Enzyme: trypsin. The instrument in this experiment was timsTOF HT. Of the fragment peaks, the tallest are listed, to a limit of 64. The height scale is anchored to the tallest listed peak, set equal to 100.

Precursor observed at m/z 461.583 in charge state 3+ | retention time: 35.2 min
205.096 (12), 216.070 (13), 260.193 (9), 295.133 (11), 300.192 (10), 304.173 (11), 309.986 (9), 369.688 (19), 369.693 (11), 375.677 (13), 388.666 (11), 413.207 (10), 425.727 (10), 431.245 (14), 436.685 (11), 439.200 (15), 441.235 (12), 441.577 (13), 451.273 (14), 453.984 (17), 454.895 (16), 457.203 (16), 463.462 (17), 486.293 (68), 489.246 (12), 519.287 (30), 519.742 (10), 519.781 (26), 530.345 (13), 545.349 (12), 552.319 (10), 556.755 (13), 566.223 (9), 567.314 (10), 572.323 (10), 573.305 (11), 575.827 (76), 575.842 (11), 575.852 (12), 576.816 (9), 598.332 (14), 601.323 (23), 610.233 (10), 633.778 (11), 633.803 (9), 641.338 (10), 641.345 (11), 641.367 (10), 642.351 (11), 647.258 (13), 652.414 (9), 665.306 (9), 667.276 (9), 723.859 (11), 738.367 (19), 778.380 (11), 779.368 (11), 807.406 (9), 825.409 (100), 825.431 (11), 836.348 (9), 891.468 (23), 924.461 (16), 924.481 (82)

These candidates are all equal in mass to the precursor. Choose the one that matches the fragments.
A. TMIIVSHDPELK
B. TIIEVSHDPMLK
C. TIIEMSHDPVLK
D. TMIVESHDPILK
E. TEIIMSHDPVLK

A, sequence TMIIVSHDPELK.

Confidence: confident
Ions assigned: 260.193 y2+, 300.192 int(IVS), 369.693 y6++, 413.207 y7++, 486.293 y4+, 519.287 y9++, 567.314 y10-NH3++, 575.827 y10++, 601.323 y5+, 641.345 y11++, 738.367 y6+, 807.406 y7-H2O+, 825.409 y7+, 924.481 y8+